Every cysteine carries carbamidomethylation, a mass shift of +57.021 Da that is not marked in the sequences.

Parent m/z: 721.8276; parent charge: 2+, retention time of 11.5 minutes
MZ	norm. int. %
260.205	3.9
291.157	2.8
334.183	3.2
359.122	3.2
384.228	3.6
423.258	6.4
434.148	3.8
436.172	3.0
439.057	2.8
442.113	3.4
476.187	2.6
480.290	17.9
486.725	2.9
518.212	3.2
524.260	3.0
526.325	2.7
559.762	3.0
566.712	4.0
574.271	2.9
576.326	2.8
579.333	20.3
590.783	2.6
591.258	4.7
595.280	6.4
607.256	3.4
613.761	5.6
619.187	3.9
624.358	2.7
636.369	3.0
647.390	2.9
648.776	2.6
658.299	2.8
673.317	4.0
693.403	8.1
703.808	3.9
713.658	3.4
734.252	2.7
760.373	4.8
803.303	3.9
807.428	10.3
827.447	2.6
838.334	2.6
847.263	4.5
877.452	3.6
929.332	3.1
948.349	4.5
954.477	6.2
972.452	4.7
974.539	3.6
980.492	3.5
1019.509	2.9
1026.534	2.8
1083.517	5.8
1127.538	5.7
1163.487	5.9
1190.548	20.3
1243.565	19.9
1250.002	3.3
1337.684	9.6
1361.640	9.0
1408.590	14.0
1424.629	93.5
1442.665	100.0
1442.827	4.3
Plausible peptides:
  QACEM(+15.99)NNVGYIK: 0.99
PTMs: oxidation on M5 | Chemical formula: C59H95N17O21S2 | Monoisotopic mass: 1441.6330 Da | Cleavages seen: 7 of 11 | From protein: Uncharacterized protein (AM588_10002598, W2HMV9) | Location: 61-72 | Precursor neutral mass: 1441.641 Da | Order not fixed by the main ion series: Q1-A2, N7-V8, Y10-K12
Identified fragments: {"y(3)": 423.258, "y(4)": 480.290, "y(10)-NH3 2+": 613.761, "b(5)-NH3": 619.187, "y(6)": 693.403, "y(7)": 807.428, "b(7)-NH3": 847.263, "y(8)": 954.477, "y(9)": 1083.517, "y(10)": 1243.565}

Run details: The specimen is from Phytophthora nicotianae. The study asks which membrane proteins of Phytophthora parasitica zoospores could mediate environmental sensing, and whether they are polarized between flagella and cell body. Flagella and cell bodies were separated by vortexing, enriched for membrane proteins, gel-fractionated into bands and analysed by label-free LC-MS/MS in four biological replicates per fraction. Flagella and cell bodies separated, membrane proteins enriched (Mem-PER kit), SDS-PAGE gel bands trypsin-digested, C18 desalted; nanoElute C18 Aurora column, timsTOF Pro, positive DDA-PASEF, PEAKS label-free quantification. Sample details: material: zoospore flagella membrane fraction; time: zoospore stage; medium: V8 liquid medium, then 2% water agar for 7 days, zoospores released in water; extract: membrane-enriched (Mem-PER), SDS-PAGE gel band in-gel tryptic digest. Peptides were produced with trypsin as the protease. Instrument for these spectra: timsTOF Pro.